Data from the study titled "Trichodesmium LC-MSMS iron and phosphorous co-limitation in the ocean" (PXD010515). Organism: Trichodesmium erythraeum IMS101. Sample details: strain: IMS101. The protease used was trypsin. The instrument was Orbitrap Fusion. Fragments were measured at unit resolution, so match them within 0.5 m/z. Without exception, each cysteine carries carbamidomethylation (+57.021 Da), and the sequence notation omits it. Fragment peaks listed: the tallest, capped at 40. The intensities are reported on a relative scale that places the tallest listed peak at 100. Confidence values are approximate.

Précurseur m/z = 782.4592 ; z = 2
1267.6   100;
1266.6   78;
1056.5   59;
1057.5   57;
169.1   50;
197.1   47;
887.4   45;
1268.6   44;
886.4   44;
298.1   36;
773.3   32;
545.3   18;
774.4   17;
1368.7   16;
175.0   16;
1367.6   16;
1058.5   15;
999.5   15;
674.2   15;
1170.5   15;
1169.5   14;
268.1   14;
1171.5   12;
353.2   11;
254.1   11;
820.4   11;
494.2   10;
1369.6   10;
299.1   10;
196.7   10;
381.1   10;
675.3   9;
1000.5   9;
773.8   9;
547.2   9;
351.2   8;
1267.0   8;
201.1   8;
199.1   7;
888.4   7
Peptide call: PVTPLGILVEQLER
Estimated confidence: secure
Calculated monoisotopic mass: 1562.9032 Da
Mass error: +0.4 ppm
Intensity explained: 47%
Backbone bonds with an ion: 9 of 13
Protein's organism: Trichodesmium erythraeum
Measured neutral mass: 1562.904 Da
Order taken from the database: P1-V2, L8-V9, Q11-E13
Peaks accounted for: 175.0: y1, 545.3: y4, 674.2: y5, 886.4: y7, 999.5: y8, 1056.5: y9, 1169.5: y10, 1266.6: y11, 1367.6: y12, 197.1: b2, 298.1: b3, 547.2: b6-H2O, 169.1: a2, 1000.5: y8 isotope, 1368.7: y12 isotope